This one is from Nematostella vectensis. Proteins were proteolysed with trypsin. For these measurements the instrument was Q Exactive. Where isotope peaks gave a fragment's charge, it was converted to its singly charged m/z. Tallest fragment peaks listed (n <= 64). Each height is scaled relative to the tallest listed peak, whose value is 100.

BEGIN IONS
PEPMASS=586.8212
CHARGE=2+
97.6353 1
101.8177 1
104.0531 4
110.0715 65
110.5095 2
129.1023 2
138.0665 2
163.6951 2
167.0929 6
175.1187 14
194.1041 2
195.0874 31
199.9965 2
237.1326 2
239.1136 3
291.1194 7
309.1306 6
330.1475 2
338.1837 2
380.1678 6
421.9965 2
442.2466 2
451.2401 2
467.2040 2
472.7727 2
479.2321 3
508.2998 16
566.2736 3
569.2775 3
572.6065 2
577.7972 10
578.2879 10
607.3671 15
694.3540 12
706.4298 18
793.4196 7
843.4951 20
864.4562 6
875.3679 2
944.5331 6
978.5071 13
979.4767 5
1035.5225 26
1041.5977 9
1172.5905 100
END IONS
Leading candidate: MPTHVVPVHR 0.99
Mods: none
Calculated mass: 1171.6284 Da
Mass error: -0.5 ppm
Cleavages seen: 7 of 9
Measured neutral mass: 1171.628 Da
Stretches of unproven order: P7-H9
Peaks accounted for: y1 = 175.1187; y4 = 508.2998; y5 = 607.3671; y6 = 706.4298; y7 = 843.4951; y8 = 944.5331; y8++ = 472.7727; y9 = 1041.5977; b3 = 330.1475; b4 = 467.2040; b5 = 566.2736; int THV = 338.1837; M immonium = 104.0531; H immonium = 110.0715